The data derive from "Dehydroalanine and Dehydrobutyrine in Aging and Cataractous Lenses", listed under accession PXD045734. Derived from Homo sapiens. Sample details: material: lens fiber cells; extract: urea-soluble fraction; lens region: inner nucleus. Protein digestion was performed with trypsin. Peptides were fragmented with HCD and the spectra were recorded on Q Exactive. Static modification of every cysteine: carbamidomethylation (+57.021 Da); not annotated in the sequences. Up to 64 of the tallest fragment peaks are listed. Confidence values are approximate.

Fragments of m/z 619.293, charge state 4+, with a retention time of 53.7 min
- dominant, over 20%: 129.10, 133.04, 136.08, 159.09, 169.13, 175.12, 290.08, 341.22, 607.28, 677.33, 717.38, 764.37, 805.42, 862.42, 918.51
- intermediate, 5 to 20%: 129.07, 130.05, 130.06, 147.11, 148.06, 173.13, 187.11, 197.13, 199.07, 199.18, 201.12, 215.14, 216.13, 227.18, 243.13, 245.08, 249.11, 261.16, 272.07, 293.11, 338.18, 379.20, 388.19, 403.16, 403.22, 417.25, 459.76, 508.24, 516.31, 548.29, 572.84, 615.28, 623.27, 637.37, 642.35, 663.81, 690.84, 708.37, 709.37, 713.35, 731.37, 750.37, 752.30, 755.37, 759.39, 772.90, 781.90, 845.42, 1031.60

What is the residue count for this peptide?
The peptide has 19 residues.

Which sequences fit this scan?
SKYEN(+0.98)ECECQ(+0.98)LLLKEMLER
Reliability: probable, 90%
Other candidates: SKYENECECQ(+0.98)LLLKEMLER via the M+1 peak [unlikely, 10%]
A deamidated peptide is hard to tell from a heavier isotope of the unmodified one.

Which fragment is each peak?
- 133.04: imm C(cam)
- 136.08: imm Y
- 175.12: y1
- 216.13: b2
- 379.20: b3
- 403.16: int(CQ(+0.98)L)
- 403.22: y6++
- 417.25: y3
- 459.76: y7++
- 508.24: b4
- 548.29: y4
- 572.84: y9++
- 623.27: b5
- 637.37: y10++
- 677.33: y5
- 717.38: y11++
- 752.30: b6
- 772.90: y12-H2O++
- 781.90: y12++
- 805.42: y6
- 918.51: y7
- 1031.60: y8

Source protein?
Filensin (BFSP1, Q12934), residues 125 to 143.

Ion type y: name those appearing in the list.
y1, y3, y4, y5, y6, y7, y8, y9, y10, y11 and y12.

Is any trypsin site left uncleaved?
2 skipped, after K2 and K14.